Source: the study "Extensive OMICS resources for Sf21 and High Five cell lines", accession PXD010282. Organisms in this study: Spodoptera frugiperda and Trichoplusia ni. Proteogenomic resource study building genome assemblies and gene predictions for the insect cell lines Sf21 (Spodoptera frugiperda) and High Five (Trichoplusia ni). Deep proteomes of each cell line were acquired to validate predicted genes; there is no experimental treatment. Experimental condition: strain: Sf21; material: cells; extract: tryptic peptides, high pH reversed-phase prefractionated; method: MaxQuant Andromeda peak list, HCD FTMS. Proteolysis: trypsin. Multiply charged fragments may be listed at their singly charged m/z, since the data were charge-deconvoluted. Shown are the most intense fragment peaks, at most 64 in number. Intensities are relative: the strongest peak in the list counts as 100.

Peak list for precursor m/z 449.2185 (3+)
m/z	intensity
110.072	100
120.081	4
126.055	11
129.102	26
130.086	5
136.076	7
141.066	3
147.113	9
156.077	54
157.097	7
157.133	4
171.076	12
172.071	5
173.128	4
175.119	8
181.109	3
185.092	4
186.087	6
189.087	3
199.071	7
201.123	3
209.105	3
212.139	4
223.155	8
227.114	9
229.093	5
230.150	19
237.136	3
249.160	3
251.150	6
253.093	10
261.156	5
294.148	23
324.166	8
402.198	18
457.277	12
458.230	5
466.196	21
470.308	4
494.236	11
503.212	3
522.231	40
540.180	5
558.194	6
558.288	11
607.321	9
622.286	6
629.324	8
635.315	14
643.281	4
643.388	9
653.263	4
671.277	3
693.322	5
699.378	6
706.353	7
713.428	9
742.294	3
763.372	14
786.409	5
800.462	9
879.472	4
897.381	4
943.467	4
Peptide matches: {"ESSVHIAGVGDM[Oxidation]K": 0.99}
Precursor error: -0.5 ppm
Matched intensity: 54%
Bond coverage: 6 of 12
Measured neutral mass: 1344.634 Da
Order taken from the database: E1-V4, H5-I6, G8-V9, G10-D11
Peak assignments: y1 = 147.113, y2 = 294.148, y4 = 466.196, y6 = 622.286, y7 = 693.322, y9 = 943.467, y1-H2O = 129.102, y1-NH3 = 130.086, y2-CH4SO = 230.150, y4-CH4SO = 402.198, y6-CH4SO = 558.288, y7-CH4SO = 629.324, y9-CH4SO = 879.472, b2-H2O = 199.071, b5-H2O = 522.231, b6-H2O = 635.315, b7-H2O = 706.353, b8-H2O = 763.372, a2 = 189.087, int. SVH = 324.166, H immonium = 110.072